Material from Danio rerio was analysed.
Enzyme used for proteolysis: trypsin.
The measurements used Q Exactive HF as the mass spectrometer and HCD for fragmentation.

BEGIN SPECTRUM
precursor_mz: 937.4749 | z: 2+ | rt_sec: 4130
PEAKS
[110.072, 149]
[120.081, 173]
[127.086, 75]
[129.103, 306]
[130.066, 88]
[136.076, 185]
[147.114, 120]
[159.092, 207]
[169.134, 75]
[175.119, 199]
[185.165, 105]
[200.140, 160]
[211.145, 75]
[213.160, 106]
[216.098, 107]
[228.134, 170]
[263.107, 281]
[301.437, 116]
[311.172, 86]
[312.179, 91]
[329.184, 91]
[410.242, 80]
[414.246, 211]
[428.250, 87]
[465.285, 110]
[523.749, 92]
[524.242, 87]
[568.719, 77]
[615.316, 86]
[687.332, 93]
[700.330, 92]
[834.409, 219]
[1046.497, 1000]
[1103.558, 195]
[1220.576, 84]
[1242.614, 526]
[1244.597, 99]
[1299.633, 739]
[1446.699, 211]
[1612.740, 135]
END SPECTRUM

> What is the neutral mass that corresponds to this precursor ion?
From (m/z − 1.00728) × 2 we get 1872.935 Da.

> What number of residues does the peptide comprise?
The peptide is 18 residues long.

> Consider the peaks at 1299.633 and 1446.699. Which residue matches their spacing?
A difference of 147.066 is observed; it matches phenylalanine (F), residue mass 147.068.

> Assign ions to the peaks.
y1 175.119
y4 414.246
y8 834.409
y10 1046.497
y10²⁺ 523.749
y12 1242.614
y13 1299.633
y14 1446.699
b2 213.160
b4 428.250
b4-H2O 410.242
b6-NH3 615.316
a2 185.165
int. LN-CO 200.140
int. NT 216.098
int. LN 228.134
int. LNT-H2O 311.172
int. LNT 329.184
imm. F 120.081

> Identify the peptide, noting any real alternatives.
{"VLNTFGPVPDFSGEPAAR": "secure, 99%"}

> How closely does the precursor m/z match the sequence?
Expected m/z 937.4758; deviation -0.9 ppm.